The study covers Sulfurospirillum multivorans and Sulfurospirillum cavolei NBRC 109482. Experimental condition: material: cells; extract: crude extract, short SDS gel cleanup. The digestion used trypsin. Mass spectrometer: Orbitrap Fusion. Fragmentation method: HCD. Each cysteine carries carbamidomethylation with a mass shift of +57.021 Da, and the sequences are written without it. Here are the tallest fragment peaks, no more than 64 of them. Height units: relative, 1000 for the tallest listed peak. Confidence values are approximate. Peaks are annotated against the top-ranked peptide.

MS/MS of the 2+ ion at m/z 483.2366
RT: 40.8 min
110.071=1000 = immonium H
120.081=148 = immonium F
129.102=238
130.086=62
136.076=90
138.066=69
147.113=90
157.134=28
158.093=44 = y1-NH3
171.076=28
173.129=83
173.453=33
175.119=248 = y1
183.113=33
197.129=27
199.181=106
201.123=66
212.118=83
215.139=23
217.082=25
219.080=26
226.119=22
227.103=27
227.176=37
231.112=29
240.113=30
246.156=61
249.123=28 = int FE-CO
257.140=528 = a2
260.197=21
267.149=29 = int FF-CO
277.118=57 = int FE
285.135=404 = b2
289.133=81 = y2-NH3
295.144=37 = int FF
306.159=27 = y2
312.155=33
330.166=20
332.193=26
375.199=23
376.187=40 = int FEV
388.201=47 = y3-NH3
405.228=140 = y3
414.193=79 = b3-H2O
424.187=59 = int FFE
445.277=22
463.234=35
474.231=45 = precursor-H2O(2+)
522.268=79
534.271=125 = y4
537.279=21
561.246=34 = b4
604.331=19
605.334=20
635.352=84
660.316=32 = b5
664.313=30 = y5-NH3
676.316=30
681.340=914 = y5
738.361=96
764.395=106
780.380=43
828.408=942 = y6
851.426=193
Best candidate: HFFEVMR
Confidence: 99%
Formula: C45H64N12O10S
Precursor error: -0.3 ppm
Intensity explained: 70%
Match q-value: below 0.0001
Protein match: diguanylate cyclase (SMUL_0864, A0AA86AME1)
Protein positions: 270-276
Observed mass: 964.459 Da
Order not shown by the fragments: none